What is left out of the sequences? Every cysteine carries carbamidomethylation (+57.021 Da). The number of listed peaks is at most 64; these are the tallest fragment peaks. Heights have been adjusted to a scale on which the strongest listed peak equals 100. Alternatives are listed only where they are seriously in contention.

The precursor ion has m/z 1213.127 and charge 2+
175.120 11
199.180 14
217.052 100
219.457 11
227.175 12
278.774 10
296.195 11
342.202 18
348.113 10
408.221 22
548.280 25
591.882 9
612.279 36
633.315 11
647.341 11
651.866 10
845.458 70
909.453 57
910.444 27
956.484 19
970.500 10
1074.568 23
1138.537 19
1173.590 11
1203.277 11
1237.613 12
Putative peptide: LLDFGSLSNLQVTQPTVGM[Oxidation]NFK (high)
Modified residues: oxidation on M19; Monoisotopic mass: 2424.2359 Da; Matched intensity: 39%; Cleavages seen: 8 of 21; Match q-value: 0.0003; Organism: Homo sapiens; Residues whose order the peaks leave open: F4-S6, L7-Q11, T13-Q14, P15-V17, G18-M19, N20-K22
Explained peaks: 408.22 -> y3+ | 612.28 -> y5+ | 909.45 -> y8+ | 1138.54 -> y10+ | 1237.61 -> y11+ | 227.18 -> b2+ | 342.20 -> b3+ | 633.32 -> b6+ | 548.28 -> y5-CH4SO+ | 199.18 -> a2+

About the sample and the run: Species sampled: Homo sapiens. The study tests a T2A self-cleaving peptide and a non-cleavable mutant as matched controls for TurboID proximity labeling, so that the protein of interest is present in both experimental and control setups. It is applied to find interactors of the glucocorticoid receptor and the SARS-CoV-2 nucleocapsid and NSP7 proteins in doxycycline-inducible human cells. Sample conditions: material: cells; extract: streptavidin pull-down of biotinylated proteins. The proteins underwent trypsin digestion. Data were collected on Q Exactive HF. Charge deconvolution was applied to those fragments whose charge was readable.